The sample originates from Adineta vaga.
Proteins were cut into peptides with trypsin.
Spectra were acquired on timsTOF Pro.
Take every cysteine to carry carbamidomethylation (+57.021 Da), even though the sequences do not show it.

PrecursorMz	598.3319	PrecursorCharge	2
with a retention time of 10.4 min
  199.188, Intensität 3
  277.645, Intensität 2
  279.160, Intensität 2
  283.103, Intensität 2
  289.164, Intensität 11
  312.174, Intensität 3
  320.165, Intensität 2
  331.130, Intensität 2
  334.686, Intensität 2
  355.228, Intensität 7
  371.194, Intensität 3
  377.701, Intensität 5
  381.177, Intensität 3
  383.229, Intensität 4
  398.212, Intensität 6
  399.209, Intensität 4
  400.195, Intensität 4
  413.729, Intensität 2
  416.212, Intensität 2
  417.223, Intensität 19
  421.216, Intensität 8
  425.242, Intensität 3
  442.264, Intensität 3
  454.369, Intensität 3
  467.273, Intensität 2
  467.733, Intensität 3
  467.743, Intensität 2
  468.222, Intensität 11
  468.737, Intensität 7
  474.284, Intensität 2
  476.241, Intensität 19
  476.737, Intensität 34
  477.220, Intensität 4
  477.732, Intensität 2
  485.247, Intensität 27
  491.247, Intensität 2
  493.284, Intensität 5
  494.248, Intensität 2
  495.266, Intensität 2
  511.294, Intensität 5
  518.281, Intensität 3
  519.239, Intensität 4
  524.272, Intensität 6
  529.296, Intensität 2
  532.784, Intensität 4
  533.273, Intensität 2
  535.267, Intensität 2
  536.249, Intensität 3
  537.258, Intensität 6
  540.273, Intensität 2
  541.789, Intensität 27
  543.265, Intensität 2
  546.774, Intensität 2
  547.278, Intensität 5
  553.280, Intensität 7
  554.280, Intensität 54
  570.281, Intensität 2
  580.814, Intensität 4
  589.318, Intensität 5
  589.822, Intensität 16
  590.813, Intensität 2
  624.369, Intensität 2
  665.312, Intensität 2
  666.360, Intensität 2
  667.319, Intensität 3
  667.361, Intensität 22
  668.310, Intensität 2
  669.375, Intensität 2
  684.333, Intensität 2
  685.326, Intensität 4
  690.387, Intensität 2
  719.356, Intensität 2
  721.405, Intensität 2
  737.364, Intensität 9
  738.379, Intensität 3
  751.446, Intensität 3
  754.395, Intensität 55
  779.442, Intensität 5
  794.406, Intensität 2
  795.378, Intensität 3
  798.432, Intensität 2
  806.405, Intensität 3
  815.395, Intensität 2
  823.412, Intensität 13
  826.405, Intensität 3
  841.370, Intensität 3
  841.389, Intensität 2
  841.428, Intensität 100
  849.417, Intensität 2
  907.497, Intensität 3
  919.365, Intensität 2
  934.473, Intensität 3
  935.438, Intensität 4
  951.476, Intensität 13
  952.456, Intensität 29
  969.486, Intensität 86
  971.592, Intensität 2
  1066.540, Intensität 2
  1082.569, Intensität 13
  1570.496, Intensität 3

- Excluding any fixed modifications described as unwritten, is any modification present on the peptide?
  No, none.

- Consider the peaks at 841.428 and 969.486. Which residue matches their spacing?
  The spacing of 128.058 matches glutamine (Q), whose residue mass is 128.059.

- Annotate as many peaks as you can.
  289.164 = y2 | 417.223 = y3 | 554.280 = y4 | 667.361 = y5 | 754.395 = y6 | 377.701 = y6²⁺ | 841.428 = y7 | 421.216 = y7²⁺ | 969.486 = y8 | 485.247 = y8²⁺ | 1082.569 = y9 | 541.789 = y9²⁺ | 355.228 = b3 | 442.264 = b4 | 529.296 = b5 | 779.442 = b7 | 907.497 = b8 | 399.209 = y3-H2O | 400.195 = y3-NH3 | 537.258 = y4-NH3 | 737.364 = y6-NH3 | 823.412 = y7-H2O | 951.476 = y8-H2O | 952.456 = y8-NH3 | 476.241 = y8-H2O²⁺ | 476.737 = y8-NH3²⁺ | 532.784 = y9-H2O²⁺ | 533.273 = y9-NH3²⁺ | 425.242 = b4-NH3 | 511.294 = b5-H2O | 624.369 = b6-H2O | 751.446 = a7 | 589.318 = parent-H2O²⁺ | 589.822 = parent-NH3²⁺ | 416.212 = internal LQSS

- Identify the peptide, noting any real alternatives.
  1. LLQSSLHQNR - 0.99

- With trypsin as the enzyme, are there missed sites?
  Zero.

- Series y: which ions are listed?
  y2, y3, y4, y5, y6, y7, y8 and y9.

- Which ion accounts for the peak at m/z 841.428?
  The annotation at m/z 841.428 is y7, which stands for the last 7 residues (SSLHQNR), charge 1+.